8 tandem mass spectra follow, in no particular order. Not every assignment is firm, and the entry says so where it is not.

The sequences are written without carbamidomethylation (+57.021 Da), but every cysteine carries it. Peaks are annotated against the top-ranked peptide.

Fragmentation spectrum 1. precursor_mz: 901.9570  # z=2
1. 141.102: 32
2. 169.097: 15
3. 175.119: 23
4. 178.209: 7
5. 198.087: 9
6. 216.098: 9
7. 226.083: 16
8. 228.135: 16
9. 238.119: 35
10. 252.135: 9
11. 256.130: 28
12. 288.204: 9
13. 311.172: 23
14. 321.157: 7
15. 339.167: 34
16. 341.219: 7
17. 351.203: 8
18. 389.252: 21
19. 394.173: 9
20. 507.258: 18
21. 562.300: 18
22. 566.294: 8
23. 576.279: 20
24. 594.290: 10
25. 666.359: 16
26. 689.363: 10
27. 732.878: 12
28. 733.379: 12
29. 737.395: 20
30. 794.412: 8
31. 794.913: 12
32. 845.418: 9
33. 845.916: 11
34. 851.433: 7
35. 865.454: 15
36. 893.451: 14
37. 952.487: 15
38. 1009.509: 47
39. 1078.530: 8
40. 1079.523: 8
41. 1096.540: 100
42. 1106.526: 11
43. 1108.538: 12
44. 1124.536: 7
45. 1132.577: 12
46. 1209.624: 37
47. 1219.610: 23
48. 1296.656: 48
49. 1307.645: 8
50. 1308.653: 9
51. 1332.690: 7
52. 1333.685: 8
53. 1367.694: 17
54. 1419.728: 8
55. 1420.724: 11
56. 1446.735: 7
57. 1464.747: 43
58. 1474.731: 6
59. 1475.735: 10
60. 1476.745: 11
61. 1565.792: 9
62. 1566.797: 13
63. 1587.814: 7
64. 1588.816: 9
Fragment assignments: nothing assigned
Possible peptides: unassigned
Measured neutral mass: 1801.899 Da

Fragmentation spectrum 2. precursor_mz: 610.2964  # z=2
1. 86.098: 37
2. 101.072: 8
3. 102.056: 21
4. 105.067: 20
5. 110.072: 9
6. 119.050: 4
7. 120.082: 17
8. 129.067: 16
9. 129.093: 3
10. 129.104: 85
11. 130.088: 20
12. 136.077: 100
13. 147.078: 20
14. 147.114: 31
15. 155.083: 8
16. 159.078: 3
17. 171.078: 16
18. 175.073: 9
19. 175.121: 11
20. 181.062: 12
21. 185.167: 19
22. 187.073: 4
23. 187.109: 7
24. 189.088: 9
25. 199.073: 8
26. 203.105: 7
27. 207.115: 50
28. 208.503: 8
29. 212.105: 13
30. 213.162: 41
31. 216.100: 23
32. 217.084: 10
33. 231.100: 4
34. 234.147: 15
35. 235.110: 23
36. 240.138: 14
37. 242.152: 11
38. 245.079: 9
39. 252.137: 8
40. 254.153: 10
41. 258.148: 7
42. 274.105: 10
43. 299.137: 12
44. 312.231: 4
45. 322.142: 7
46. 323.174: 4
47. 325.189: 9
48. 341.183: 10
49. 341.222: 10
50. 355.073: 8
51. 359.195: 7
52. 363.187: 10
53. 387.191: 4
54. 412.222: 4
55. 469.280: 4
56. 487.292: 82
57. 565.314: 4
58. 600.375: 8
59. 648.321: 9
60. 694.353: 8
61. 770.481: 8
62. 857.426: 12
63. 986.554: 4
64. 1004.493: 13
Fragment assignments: nothing assigned
Possible peptides: none found
Measured neutral mass: 1218.578 Da

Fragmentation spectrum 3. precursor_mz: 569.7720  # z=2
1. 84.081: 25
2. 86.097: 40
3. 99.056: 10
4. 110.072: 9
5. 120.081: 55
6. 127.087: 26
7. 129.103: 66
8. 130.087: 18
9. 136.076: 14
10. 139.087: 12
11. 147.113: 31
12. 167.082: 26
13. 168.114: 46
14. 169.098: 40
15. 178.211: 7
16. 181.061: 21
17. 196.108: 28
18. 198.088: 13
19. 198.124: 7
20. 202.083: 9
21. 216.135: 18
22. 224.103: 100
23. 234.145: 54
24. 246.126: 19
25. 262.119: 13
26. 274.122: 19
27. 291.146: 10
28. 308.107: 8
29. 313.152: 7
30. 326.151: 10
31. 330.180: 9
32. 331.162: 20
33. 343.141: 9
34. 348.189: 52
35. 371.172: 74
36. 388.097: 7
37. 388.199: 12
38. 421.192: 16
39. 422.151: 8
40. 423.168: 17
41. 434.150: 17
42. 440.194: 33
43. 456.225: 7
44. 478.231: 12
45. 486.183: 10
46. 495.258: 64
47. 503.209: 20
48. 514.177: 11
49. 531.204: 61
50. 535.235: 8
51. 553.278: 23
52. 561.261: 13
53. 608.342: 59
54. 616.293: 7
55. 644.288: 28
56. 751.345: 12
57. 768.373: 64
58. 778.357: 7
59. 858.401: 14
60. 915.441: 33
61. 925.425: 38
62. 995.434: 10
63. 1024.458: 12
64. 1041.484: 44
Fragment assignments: nothing assigned
Possible peptides: none found
Measured neutral mass: 1137.529 Da

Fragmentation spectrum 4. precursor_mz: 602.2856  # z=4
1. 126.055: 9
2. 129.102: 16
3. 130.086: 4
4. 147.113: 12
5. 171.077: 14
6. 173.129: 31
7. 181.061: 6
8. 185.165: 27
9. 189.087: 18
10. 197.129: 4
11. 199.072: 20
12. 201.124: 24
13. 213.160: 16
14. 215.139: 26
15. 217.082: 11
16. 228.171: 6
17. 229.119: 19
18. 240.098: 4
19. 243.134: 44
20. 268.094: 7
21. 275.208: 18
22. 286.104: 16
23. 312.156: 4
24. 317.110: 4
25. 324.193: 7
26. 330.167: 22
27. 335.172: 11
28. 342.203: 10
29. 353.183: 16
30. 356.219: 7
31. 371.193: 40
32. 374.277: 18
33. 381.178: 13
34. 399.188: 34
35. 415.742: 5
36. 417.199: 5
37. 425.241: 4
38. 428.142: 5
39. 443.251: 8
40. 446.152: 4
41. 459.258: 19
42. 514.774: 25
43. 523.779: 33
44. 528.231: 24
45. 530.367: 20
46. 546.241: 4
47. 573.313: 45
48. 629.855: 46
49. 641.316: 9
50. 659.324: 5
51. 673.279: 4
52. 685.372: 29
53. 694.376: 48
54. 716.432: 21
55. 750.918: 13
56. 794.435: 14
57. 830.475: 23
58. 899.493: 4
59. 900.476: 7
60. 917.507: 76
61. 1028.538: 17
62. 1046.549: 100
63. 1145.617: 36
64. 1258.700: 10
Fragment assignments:
m/z 147.11: y1
m/z 275.21: y2
m/z 374.28: y3
m/z 530.37: y5
m/z 716.43: y7
m/z 830.48: y8
m/z 415.74: y8^2+
m/z 917.51: y9
m/z 459.26: y9^2+
m/z 1046.55: y10
m/z 523.78: y10^2+
m/z 1145.62: y11
m/z 573.31: y11^2+
m/z 1258.70: y12
m/z 629.86: y12^2+
m/z 694.38: y13^2+
m/z 750.92: y14^2+
m/z 129.10: y1-H2O
m/z 130.09: y1-NH3
m/z 899.49: y9-H2O
m/z 900.48: y9-NH3
m/z 1028.54: y10-H2O
m/z 514.77: y10-H2O^2+
m/z 685.37: y13-H2O^2+
m/z 185.17: LV-CO internal
m/z 189.09: ES-CO internal
m/z 199.07: ES-H2O internal
m/z 201.12: VE-CO internal
m/z 213.16: LV internal
m/z 215.14: LE-CO internal
m/z 217.08: ES internal
m/z 228.17: VK internal
m/z 229.12: VE internal
m/z 243.13: LE internal
m/z 317.11: SND internal
m/z 324.19: ELV-H2O internal
m/z 342.20: ELV internal
m/z 356.22: LEL internal
m/z 446.15: ESND internal
Possible peptides: {"EGVRES[Phospho]S[Phospho]LELVESNDAGVVKK with an M+1 precursor": "99%"}
Measured neutral mass: 2405.113 Da (M+1 peak)

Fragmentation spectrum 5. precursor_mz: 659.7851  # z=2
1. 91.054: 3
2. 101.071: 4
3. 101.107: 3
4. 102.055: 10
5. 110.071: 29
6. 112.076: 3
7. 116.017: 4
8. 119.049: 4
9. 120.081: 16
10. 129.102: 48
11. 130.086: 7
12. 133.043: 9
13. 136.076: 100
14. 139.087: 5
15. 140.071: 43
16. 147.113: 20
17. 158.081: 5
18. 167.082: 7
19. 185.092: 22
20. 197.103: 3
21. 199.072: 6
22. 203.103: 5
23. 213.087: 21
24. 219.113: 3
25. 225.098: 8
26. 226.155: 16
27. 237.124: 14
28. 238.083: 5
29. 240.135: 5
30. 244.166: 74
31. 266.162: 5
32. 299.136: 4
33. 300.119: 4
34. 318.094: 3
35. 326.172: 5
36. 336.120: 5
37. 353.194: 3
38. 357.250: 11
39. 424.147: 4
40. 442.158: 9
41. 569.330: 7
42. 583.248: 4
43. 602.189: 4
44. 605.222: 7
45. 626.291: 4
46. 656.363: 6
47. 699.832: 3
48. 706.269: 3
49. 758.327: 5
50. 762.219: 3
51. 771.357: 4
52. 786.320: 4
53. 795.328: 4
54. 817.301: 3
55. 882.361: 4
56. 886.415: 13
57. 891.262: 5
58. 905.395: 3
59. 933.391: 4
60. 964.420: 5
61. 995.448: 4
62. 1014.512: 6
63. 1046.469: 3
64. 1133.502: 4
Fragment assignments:
m/z 147.11: y1
m/z 244.17: y2
m/z 357.25: y3
m/z 569.33: y5
m/z 656.36: y6
m/z 886.42: y8
m/z 1014.51: y9
m/z 129.10: y1-H2O
m/z 130.09: y1-NH3
m/z 226.16: y2-H2O
m/z 300.12: DSP internal
m/z 318.09: DDS internal
m/z 326.17: PDL internal
m/z 101.11: Imm-K
m/z 110.07: Imm-H
Possible peptides: {"S[Phospho]HKDDSPDLPK": "99%"}
Measured neutral mass: 1317.556 Da

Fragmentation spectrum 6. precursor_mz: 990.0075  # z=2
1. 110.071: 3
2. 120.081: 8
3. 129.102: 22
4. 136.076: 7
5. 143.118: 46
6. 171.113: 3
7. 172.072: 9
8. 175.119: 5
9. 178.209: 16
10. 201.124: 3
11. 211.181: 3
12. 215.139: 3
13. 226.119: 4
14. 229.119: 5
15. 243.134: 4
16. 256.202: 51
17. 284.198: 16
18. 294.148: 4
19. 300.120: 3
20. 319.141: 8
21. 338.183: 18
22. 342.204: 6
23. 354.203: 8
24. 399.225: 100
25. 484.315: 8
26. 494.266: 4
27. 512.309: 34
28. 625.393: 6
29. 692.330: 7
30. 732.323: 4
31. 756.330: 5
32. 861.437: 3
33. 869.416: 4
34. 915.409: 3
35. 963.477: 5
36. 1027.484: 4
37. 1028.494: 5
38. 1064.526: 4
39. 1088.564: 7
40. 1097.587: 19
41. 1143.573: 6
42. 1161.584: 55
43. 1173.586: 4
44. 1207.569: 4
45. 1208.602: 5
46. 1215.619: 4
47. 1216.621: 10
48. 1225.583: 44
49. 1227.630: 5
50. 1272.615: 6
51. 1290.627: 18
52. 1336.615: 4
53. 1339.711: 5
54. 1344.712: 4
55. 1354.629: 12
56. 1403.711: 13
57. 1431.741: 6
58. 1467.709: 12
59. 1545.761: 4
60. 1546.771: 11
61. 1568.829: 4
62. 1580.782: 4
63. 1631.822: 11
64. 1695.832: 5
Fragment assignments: nothing assigned
Possible peptides: unknown
Measured neutral mass: 1978.000 Da

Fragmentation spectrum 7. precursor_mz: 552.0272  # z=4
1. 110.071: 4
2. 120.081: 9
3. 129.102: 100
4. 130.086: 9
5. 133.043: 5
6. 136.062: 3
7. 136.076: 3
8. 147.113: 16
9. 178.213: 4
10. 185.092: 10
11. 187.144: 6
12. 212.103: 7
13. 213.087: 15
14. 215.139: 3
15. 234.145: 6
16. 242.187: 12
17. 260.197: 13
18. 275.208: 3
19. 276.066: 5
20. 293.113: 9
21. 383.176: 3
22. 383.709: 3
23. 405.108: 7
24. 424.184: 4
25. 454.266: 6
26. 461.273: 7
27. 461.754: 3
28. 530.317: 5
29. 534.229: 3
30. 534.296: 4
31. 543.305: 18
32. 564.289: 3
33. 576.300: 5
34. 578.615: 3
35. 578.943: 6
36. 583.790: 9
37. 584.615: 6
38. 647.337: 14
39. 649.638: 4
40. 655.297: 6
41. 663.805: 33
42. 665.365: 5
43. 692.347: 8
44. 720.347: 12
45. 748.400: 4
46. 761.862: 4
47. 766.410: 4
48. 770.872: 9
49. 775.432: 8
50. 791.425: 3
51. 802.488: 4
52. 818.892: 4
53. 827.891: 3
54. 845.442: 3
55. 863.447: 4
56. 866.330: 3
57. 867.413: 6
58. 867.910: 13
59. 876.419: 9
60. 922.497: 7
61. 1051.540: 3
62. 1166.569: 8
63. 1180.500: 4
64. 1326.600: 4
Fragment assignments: nothing assigned
Possible peptides: no peptide assigned
Measured neutral mass: 2204.080 Da

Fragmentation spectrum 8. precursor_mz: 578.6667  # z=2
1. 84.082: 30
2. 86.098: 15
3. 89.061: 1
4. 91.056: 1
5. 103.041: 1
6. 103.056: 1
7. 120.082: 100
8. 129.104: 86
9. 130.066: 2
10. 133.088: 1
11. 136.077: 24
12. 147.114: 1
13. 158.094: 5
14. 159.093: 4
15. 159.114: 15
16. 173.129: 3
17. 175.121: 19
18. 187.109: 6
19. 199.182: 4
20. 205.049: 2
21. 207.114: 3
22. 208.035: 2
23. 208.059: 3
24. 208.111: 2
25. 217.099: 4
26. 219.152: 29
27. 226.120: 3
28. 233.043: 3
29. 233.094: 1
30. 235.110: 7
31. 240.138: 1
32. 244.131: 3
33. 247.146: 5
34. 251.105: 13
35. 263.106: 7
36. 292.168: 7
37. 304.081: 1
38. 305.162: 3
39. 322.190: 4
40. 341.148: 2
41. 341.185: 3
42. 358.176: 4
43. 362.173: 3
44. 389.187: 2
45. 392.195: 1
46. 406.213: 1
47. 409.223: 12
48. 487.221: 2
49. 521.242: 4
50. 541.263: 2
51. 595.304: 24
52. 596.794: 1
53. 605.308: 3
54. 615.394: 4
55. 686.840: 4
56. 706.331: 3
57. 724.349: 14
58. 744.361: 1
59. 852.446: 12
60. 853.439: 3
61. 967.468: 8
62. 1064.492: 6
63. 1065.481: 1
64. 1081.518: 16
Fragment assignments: nothing assigned
Possible peptides: no confident match
Measured neutral mass: 1155.319 Da

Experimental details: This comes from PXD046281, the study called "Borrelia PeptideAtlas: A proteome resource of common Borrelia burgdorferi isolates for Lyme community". The analysed material came from Borreliella burgdorferi.